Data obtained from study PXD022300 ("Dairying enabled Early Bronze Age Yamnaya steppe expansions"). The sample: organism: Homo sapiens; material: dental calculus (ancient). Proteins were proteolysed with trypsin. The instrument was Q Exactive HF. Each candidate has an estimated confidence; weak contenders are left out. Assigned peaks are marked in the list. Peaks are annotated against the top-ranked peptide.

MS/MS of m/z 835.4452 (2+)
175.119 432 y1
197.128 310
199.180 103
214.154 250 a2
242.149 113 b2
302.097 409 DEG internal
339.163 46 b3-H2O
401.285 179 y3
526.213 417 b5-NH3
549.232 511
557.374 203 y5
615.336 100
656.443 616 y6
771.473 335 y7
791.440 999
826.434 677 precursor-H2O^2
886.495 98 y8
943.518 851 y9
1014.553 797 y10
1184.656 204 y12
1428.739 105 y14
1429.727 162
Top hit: QLDEGIAGDN(deam)VGVLLR
Confidence: 0.99
Mods: deamidation on N10 | Monoisotopic mass: 1668.8683 Da | Precursor error: +4.5 ppm | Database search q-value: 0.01 | Observed mass: 1668.876 Da | Residues the ladder does not order: Q1-L2, D3-E4, G5-I6, G12-V13